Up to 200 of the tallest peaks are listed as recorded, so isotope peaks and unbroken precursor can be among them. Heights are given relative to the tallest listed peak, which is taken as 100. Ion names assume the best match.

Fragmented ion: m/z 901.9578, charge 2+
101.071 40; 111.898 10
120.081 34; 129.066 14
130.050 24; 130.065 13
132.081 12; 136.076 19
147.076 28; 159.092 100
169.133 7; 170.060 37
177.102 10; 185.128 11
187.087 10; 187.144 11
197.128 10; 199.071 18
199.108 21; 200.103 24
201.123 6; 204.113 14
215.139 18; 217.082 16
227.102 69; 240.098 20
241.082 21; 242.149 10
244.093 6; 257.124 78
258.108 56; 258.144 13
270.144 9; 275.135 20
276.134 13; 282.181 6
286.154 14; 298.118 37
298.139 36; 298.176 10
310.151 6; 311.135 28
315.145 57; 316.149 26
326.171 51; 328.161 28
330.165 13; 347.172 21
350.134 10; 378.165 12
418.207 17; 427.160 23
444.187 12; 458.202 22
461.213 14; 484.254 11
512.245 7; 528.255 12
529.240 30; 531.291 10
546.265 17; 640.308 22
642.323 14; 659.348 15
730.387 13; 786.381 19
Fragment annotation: [(147.076, "y_1 +Q"), (275.135, "y_2 +Q"), (461.213, "y_3 +W"), (786.381, "y_6 +PEV"), (200.103, "b_2 +QA"), (328.161, "b_3 +Q"), (546.265, "b_5 +FA"), (659.348, "b_6 +I"), (730.387, "b_7 +A"), (129.066, "y_1-18"), (130.050, "y_1-17"), (257.124, "y_2-18"), (258.108, "y_2-17"), (444.187, "y_3-17"), (310.151, "b_3-18"), (311.135, "b_3-17"), (458.202, "b_4-17"), (528.255, "b_5-18"), (529.240, "b_5-17"), (642.323, "b_6-17"), (101.071, "a_1"), (298.176, "internal-SLP"), (326.171, "internal-PEV"), (347.172, "internal-AQF"), (418.207, "internal-AQFA"), (640.308, "internal-PEVWQ"), (120.081, "F immonium"), (159.092, "W immonium")]
Interpretation: QAQFAIASSLPEVWQQ
Probability correct: 0.99
Alternatives: none
Modified residues: none
Elemental formula: C82H123N21O25
Cleavages seen: 9 of 15
Observed mass: 1801.901 Da

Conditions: Organism of origin: Synechococcus elongatus PCC 7942 = FACHB-805. The sample: strain: PCC 7942; material: isolated thylakoid membranes; genotype: wild type; medium: BG11; treatment: growth light (40 µmol photons m-2 s-1); time: 14 days. Digested with trypsin. Run on Q Exactive.